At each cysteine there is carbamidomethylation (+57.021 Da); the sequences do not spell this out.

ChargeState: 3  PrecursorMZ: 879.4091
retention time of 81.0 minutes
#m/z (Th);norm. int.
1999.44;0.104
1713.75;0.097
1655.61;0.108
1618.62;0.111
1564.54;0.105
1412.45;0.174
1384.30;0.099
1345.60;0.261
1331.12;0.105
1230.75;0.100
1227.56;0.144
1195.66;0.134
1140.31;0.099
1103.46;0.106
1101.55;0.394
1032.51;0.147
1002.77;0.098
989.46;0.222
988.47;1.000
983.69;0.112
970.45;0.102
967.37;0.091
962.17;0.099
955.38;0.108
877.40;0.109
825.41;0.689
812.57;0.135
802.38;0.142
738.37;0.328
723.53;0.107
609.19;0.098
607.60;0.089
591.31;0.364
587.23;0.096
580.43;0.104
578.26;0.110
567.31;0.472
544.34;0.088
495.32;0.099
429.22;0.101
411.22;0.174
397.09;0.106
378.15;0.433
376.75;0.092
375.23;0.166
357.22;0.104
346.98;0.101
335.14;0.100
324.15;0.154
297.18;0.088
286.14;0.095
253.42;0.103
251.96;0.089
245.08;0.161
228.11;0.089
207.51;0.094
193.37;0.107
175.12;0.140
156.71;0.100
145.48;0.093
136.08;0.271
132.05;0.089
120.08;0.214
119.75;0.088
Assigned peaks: 175.12 is y1 +R, 375.23 is y3 +SL, 591.31 is y5 +SE, 738.37 is y6 +F, 825.41 is y7 +S, 988.47 is y8 +Y, 1101.55 is y9 +I, 1345.60 is y11 +DE, 378.15 is b3 +MVM(ox), 578.26 is b5 +IS, 877.40 is b8 +LEG, 357.22 is y3-H2O, 970.45 is y8-H2O, 802.38 is b7-H2O, 1103.46 is b10-H2O, 245.08 is internal-ED, 286.14 is internal-DGL, 120.08 is Imm-F, 136.08 is Imm-Y
Sequences that fit: {"MVM(ox)ISLEGEDGLDEIYSFSESLR": 0.45, "M(ox)VMISLEGEDGLDEIYSFSESLR": 0.40}
Too few site-determining ions to place the modification firmly.
Protein match: X-ray repair cross-complementing protein 5 (XRCC5, P13010) | Position in protein: 210-232 | Protein's organism: Homo sapiens

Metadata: Sample from Homo sapiens. The sample: clinical group: histologically normal; time: adult; material: B cells; extract: basic reversed-phase peptide fractionation; method: basic reversed-phase fractionation, LTQ Orbitrap Elite; fraction: 18. Enzymatic digestion was performed using trypsin. Frag. method: HCD.